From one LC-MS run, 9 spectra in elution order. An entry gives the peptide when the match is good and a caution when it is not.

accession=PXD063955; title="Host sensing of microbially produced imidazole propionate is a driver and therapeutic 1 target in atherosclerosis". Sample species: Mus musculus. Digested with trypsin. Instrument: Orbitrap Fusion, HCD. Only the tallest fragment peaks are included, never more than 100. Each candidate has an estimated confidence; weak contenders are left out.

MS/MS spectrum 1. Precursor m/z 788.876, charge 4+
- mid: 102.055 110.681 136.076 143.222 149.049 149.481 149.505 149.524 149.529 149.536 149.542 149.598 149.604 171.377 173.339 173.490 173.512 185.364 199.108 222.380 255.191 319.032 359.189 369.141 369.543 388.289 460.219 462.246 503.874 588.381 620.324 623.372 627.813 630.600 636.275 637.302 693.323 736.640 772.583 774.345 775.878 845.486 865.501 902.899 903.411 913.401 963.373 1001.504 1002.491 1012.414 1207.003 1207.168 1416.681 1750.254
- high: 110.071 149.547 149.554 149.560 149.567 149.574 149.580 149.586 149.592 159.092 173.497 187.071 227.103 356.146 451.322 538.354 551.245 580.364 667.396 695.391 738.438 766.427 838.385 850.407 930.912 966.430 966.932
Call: [TMTpro]-EADTEANHTESGQEGAPEEVADEK[TMTpro] isolated at M+1 (0.85)
PTMs: a TMTpro tag on the N-terminus and a TMTpro tag on K24
Bonds covered: 10 of 23
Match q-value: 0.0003
Species: Mus musculus
Order not shown by the fragments: E1-D3, T4-E5, A6-T9, E10-G15, P17-E19
Fragment matches: 102.06 = immonium E, 110.07 = immonium H, 356.15 = internal-PEE, 451.32 = y1, 580.36 = y2, 620.32 = b3, 637.30 = b9^2+, 695.39 = y3, 766.43 = y4, 850.41 = b5, 865.50 = y5, 930.91 = b15^2+, 966.43 = b16^2+, 966.93 = b16^2+ 13C

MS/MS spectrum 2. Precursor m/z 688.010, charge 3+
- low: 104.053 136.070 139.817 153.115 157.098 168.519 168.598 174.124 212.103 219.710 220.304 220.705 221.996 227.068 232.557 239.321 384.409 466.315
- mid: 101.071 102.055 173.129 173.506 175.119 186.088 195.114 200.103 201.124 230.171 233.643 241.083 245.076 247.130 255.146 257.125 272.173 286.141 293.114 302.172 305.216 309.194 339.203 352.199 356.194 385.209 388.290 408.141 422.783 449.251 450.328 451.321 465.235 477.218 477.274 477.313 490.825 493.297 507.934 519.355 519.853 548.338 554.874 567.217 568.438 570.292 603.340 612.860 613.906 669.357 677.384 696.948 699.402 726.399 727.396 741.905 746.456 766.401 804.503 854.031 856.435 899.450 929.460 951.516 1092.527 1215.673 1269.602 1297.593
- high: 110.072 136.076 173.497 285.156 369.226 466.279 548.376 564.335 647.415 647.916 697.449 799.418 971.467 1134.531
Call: DK[TMTpro]K[TMTpro]DEEEDMSLD (0.85)
PTMs: a TMTpro tag on K2 and a TMTpro tag on K3
Bonds covered: 7 of 11
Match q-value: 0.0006
Order not shown by the fragments: D1-K2, D4-E5, M9-S10, L11-D12
Fragment matches: 102.06 = immonium E, 104.05 = immonium M, 247.13 = y2, 305.22 = cleaved tag, 490.83 = b3^2+, 548.34 = b2, 612.86 = b5^2+, 677.38 = b6^2+, 741.91 = b7^2+, 799.42 = b8^2+, 899.45 = b10-H2O^2+

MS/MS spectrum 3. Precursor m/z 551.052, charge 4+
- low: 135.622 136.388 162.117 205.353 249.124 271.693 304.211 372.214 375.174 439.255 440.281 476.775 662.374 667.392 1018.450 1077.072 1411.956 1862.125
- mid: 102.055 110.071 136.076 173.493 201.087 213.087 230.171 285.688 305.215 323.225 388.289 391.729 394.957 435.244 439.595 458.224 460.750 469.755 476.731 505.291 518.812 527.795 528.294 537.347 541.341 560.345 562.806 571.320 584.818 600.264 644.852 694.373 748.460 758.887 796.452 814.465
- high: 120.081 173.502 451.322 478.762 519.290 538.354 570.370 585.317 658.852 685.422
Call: K[TMTpro]HPDSSVNFAEFSK[TMTpro] (0.70); alternatively [TMTpro]-KHPDSSVNFAEFSK[TMTpro] (0.30)
Species: Mus musculus
Fragment matches (first sequence): 102.06 = immonium E, 110.07 = immonium H, 120.08 = immonium F, 201.09 = internal-AE, 213.09 = internal-PD, 285.69 = b2^2+, 305.22 = cleaved tag, 391.73 = b4^2+, 435.24 = b5^2+, 451.32 = y1, 469.76 = b6-H2O^2+, 478.76 = b6^2+, 519.29 = b7-H2O^2+, 528.29 = b7^2+, 538.35 = y2, 570.37 = b2, 585.32 = b8^2+, 600.26 = internal-PDSSVN, 658.85 = b9^2+, 685.42 = y3, 694.37 = b10^2+, 758.89 = b11^2+, 796.45 = y4-H2O, 814.47 = y4

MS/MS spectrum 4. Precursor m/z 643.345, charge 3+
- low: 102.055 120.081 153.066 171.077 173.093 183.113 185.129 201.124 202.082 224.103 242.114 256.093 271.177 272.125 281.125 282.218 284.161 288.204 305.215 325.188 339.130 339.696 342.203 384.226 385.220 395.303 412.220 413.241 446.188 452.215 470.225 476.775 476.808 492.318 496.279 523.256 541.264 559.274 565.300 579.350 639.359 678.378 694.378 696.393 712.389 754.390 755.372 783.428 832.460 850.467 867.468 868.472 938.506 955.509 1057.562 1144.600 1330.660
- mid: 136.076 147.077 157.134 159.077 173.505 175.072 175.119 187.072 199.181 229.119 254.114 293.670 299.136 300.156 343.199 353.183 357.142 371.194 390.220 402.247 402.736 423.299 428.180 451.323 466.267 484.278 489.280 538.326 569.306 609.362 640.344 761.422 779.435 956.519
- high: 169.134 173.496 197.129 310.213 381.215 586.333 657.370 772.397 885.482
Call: unassigned

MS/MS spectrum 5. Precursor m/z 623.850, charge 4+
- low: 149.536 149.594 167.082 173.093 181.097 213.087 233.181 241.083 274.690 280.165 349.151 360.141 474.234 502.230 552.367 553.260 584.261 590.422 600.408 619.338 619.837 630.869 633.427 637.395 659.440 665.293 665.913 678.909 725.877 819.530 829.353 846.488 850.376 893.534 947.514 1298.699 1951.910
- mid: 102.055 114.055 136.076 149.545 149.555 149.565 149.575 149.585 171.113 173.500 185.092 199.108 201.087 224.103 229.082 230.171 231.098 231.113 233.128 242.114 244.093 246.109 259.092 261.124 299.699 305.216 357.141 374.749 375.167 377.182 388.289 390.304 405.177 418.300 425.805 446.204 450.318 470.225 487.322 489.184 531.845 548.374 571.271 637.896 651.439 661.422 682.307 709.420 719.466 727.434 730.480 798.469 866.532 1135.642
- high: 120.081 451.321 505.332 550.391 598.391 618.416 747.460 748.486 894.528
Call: [TMTpro]-LSLEFPSGYPYNAPTVK[TMTpro] isolated at M+1 (0.98)
PTMs: a TMTpro tag on the N-terminus and a TMTpro tag on K17
Bonds covered: 12 of 16
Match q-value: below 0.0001
Species: Mus musculus
Order not shown by the fragments: P6-G8, P10-N12
Fragment matches: 102.06 = immonium E, 120.08 = immonium F, 136.08 = immonium Y, 167.08 = internal-PS-H2O, 171.11 = internal-PT-CO, 181.10 = internal-PT-H2O, 185.09 = internal-PS, 199.11 = internal-PT, 224.10 = internal-PSG-H2O, 233.13 = internal-YP-CO, 242.11 = internal-PSG, 261.12 = internal-YP, 305.22 = cleaved tag, 349.15 = internal-YNA, 374.75 = y4^2+, 375.17 = internal-PYN, 390.30 = a1, 405.18 = internal-PSGY, 418.30 = b1, 446.20 = internal-PYNA, 451.32 = y1, 487.32 = b2-H2O, 502.23 = internal-PSGYP, 505.33 = b2, 550.39 = y2, 590.42 = a3, 600.41 = b3-H2O, 618.42 = b3, 619.34 = prec-NH3^4+, 633.43 = y3-H2O, 651.44 = y3, 665.29 = internal-PSGYPY, 719.47 = a4, 730.48 = y4-H2O, 747.46 = b4, 748.49 = y4, 819.53 = y5, 866.53 = a5, 894.53 = b5, 1135.64 = b8, 1298.70 = b9

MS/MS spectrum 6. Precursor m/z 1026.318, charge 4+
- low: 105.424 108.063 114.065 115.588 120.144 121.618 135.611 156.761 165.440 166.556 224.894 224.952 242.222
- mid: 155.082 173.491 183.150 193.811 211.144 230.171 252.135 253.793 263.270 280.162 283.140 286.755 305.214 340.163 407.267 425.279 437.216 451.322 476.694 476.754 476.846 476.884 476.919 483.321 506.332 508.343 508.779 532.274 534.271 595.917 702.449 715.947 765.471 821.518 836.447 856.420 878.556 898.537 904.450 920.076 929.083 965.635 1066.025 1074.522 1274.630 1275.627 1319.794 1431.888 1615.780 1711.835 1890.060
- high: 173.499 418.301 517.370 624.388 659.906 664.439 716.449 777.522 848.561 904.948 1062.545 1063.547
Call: [TMTpro]-K[TMTpro]VEPGQAIPLITVPGQGPPPGGQ[Deamidated]PDPELLQFC[Carbamidomethyl]R (0.65); alternatively [TMTpro]-K[TMTpro]VEPGQAIPLITVPGQGPPPGGQPDPELLQFC[Carbamidomethyl]R isolated at M+1 (0.10)
Fragment matches (first sequence): 252.14 = internal-GPP, 283.14 = internal-PGQ, 305.21 = cleaved tag, 340.16 = internal-PGQG, 425.28 = internal-PLIT, 437.22 = internal-PGQGP, 483.32 = b3^2+, 534.27 = internal-PGQGPP, 624.39 = b6^2+, 659.91 = b7^2+, 716.45 = b8^2+, 821.52 = b10^2+, 836.45 = y6, 856.42 = y15^2+, 904.95 = y16^2+, 920.08 = b12-NH3^2+, 965.64 = b3, 1062.55 = y8, 1063.55 = y8 13C, 1074.52 = y20^2+, 1274.63 = y10, 1275.63 = y10 13C, 1431.89 = b8, 1711.84 = y15

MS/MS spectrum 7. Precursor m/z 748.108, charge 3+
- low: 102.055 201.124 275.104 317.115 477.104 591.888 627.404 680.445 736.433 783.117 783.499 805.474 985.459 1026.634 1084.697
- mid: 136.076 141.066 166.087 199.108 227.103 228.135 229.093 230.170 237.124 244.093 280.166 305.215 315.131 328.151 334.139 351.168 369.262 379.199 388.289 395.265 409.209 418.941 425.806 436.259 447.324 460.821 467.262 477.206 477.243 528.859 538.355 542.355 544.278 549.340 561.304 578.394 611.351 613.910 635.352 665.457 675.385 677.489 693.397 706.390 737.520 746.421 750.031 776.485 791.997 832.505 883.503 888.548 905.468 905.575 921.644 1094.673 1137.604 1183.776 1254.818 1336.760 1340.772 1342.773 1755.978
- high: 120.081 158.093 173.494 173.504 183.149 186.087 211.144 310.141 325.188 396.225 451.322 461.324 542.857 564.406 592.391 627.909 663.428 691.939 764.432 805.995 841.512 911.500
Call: [TMTpro]-K[TMTpro]LAYVAAGDLAPINAF (0.99)
PTMs: a TMTpro tag on the N-terminus and a TMTpro tag on K1
Bonds covered: 13 of 15
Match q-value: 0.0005
Species: Mus musculus
Order not shown by the fragments: D9-L10, P12-I13
Fragment matches: 120.08 = immonium F, 136.08 = immonium Y, 166.09 = y1, 237.12 = y2, 244.09 = internal-AGD, 305.22 = cleaved tag, 315.13 = internal-AAGD, 325.19 = internal-PIN, 334.14 = y3-NH3, 351.17 = y3, 369.26 = b1^2+, 395.27 = internal-LAPI, 396.23 = internal-APIN, 425.81 = b2^2+, 461.32 = b3^2+, 542.86 = b4^2+, 544.28 = y5-NH3, 561.30 = y5, 592.39 = b5^2+, 627.91 = b6^2+, 663.43 = b7^2+, 691.94 = b8^2+, 737.52 = b1, 806.00 = b10^2+, 832.51 = b11-H2O^2+, 841.51 = b11^2+, 921.64 = b3, 1084.70 = b4, 1183.78 = b5, 1254.82 = b6

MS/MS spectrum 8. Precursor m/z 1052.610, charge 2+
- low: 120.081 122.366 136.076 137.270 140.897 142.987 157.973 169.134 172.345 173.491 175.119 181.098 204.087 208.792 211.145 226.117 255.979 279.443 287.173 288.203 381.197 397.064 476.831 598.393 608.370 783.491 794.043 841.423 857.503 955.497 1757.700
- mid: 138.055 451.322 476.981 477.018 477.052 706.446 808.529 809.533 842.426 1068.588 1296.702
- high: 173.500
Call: [TMTpro]-TFC[Carbamidomethyl]Q[Deamidated]LILDPIFK[TMTpro] (0.70)
Fragment matches: 120.08 = immonium F, 451.32 = y1, 598.39 = y2, 808.53 = y4, 842.43 = b4, 955.50 = b5, 1068.59 = b6, 1296.70 = b8

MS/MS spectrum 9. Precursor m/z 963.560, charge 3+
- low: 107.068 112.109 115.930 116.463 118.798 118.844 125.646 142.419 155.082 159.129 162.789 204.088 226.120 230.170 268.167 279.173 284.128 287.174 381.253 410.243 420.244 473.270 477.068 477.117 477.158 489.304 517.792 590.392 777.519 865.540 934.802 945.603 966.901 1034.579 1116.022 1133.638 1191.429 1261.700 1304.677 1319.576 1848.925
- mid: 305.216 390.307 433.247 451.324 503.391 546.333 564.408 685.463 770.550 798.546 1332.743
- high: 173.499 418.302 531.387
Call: [TMTpro]-N[Deamidated]TLVTEAVQAPQLAAEAVNVIK[TMTpro] (0.90)
PTMs: a TMTpro tag on the N-terminus, deamidation on N1 and a TMTpro tag on K22
Bonds covered: 8 of 21
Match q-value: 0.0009
Species: Mus musculus
Order not shown by the fragments: T2-A7, P11-V18, N19-V20
Fragment matches: 305.22 = cleaved tag, 420.24 = b1, 451.32 = y1, 564.41 = y2, 777.52 = y4, 1034.58 = b7, 1133.64 = b8, 1261.70 = b9, 1332.74 = b10